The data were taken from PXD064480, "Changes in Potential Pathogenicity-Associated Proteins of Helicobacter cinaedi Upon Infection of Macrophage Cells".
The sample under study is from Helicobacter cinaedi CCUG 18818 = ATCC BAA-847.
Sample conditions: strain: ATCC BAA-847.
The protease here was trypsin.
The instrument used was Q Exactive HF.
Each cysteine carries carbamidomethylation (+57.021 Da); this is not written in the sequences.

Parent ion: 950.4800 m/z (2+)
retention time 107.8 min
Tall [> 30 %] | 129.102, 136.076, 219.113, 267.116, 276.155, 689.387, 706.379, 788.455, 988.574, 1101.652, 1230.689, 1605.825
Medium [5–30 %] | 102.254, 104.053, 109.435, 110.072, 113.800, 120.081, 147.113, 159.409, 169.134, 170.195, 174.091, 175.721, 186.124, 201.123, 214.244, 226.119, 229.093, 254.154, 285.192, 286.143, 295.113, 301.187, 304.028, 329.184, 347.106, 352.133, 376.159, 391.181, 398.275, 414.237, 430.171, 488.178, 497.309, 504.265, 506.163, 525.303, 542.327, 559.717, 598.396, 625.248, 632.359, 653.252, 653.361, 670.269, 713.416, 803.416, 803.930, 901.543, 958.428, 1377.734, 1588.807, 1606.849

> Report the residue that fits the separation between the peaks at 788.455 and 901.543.
Gap 113.088: leucine or isoleucine (L/I), residue mass 113.084.

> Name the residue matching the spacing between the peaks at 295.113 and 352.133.
Spacing 57.020 -> glycine (G), residue mass 57.021.

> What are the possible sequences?
YMGGNFELSLVGKLDKE, firm, 99%

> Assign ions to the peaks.
* 104.053 = Imm-M
* 120.081 = Imm-F
* 136.076 = Imm-Y
* 186.124 = internal GK
* 201.123 = internal LS
* 229.093 = internal GGN
* 267.116 = a2
* 276.155 = y2
* 285.192 = internal VGK
* 295.113 = b2
* 352.133 = b3
* 376.159 = internal GGNF
* 391.181 = y3
* 398.275 = internal LVGK
* 414.237 = internal GKLD
* 504.265 = y4
* 506.163 = b5-NH3
* 542.327 = y10-H2O 2+
* 632.359 = y5
* 670.269 = b6
* 689.387 = y6
* 788.455 = y7
* 803.416 = y15 2+
* 901.543 = y8
* 988.574 = y9
* 1101.652 = y10
* 1230.689 = y11
* 1588.807 = y15-NH3
* 1605.825 = y15

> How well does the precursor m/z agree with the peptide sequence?
The calculated m/z equals 950.4797; accordingly, the error equals +0.3 ppm.